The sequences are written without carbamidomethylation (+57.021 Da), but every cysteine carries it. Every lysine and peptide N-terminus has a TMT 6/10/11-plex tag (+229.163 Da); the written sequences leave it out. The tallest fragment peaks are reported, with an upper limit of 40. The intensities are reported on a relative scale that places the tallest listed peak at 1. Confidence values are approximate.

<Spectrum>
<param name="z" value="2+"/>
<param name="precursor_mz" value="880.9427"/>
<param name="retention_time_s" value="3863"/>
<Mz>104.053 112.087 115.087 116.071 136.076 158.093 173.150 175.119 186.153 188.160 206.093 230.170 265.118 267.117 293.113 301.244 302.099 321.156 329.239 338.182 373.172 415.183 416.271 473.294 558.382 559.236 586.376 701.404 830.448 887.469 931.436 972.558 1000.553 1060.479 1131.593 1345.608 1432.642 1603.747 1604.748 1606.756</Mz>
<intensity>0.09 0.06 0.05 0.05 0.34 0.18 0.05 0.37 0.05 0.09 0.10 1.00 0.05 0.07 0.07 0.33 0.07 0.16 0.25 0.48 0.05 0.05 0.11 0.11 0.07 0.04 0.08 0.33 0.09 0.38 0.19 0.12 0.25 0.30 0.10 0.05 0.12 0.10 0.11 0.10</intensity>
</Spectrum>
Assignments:
- cleaved tag, 230.170
- y2, 338.182
- b7, 887.469
- y1, 175.119
- imm(Y), 136.076
- a1, 301.244
- b5, 701.404
- y8, 1060.479
- b8, 1000.553
- b1, 329.239
- y7, 931.436
- y1-NH3, 158.093
- y2-NH3, 321.156
- y12, 1432.642
- a8, 972.558
- b3, 473.294
- b2, 416.271
- b9, 1131.593
- b6, 830.448
- imm(M), 104.053
- b4, 586.376
- int. DEG, 302.099
- int. YE, 293.113
- a4, 558.382
- imm(R-NH3), 112.087
- int. SGLD, 373.172
- int. YE-CO, 265.118
- int. GLDE, 415.183
- y11, 1345.608
Candidates, best first:
1. VSGLDEGLMYEYR (0.99)
PTMs: only the fixed ones; Formula: C75[13C]4H122N17[15N]O25S; Calculated mass: 1759.8654 Da; Precursor mass error: +3.1 ppm; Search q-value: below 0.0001; Organism: Mus musculus

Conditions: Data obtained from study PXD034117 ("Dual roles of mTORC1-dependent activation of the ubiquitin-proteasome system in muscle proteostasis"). In terms of species, the sample is from Mus musculus. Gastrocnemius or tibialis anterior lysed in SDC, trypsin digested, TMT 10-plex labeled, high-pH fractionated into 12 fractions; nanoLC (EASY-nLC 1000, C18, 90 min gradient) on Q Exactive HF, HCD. Recorded for this sample: material: skeletal muscle. For digestion, trypsin was used. Instrument for these spectra: Q Exactive HF.